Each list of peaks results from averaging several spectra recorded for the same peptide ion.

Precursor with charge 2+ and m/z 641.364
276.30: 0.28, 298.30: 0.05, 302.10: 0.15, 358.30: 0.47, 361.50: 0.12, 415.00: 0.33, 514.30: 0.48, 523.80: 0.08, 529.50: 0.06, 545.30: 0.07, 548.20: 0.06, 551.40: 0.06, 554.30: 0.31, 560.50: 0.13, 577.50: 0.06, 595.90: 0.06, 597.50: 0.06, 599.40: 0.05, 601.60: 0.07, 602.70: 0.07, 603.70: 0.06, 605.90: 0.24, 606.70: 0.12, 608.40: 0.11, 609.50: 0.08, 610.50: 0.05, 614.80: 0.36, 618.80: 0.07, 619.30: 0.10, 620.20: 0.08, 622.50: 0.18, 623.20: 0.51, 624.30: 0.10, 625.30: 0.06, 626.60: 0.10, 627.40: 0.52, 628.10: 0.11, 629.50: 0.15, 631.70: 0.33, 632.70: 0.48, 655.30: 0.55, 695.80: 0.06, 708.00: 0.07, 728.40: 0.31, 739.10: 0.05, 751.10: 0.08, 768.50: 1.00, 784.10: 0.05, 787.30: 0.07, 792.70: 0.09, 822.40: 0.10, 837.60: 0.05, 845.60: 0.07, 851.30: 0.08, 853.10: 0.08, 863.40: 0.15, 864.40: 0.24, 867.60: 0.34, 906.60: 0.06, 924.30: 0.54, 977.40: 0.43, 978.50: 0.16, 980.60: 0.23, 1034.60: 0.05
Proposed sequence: DWLVITPVPNK [near certain, 99%]
Modifications: none; Theoretical neutral mass: 1280.7129 Da; Cleavages seen: 6 of 10; Protein's organism: Schizosaccharomyces pombe; Residues the ladder does not order: D1-W2, P7-V8, P9-K11
Peak labels:
276.30: 0.28 (?), 298.30: 0.05 (?), 302.10: 0.15 (b2), 358.30: 0.47 (y3), 361.50: 0.12 (?), 415.00: 0.33 (?), 514.30: 0.48 (b4), 523.80: 0.08 (?), 529.50: 0.06 (?), 545.30: 0.07 (?), 548.20: 0.06 (?), 551.40: 0.06 (?), 554.30: 0.31 (y5), 560.50: 0.13 (?), 577.50: 0.06 (?), 595.90: 0.06 (?), 597.50: 0.06 (?), 599.40: 0.05 (a5), 601.60: 0.07 (?), 602.70: 0.07 (?), 603.70: 0.06 (?), 605.90: 0.24 (?), 606.70: 0.12 (?), 608.40: 0.11 (?), 609.50: 0.08 (?), 610.50: 0.05 (?), 614.80: 0.36 (?), 618.80: 0.07 (?), 619.30: 0.10 (?), 620.20: 0.08 (?), 622.50: 0.18 (?), 623.20: 0.51 (?), 624.30: 0.10 (?), 625.30: 0.06 (?), 626.60: 0.10 (?), 627.40: 0.52 (b5), 628.10: 0.11 (?), 629.50: 0.15 (?), 631.70: 0.33 (?), 632.70: 0.48 (precursor-H2O++), 655.30: 0.55 (y6), 695.80: 0.06 (?), 708.00: 0.07 (?), 728.40: 0.31 (b6), 739.10: 0.05 (?), 751.10: 0.08 (?), 768.50: 1.00 (y7), 784.10: 0.05 (?), 787.30: 0.07 (?), 792.70: 0.09 (?), 822.40: 0.10 (?), 837.60: 0.05 (?), 845.60: 0.07 (?), 851.30: 0.08 (?), 853.10: 0.08 (?), 863.40: 0.15 (?), 864.40: 0.24 (?), 867.60: 0.34 (y8), 906.60: 0.06 (b8-H2O), 924.30: 0.54 (?), 977.40: 0.43 (?), 978.50: 0.16 (?), 980.60: 0.23 (y9), 1034.60: 0.05 (?)

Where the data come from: The sample comes from Schizosaccharomyces pombe. Fragmentation was done with CID. Low-resolution MS/MS; allow 0.5 m/z on fragment masses.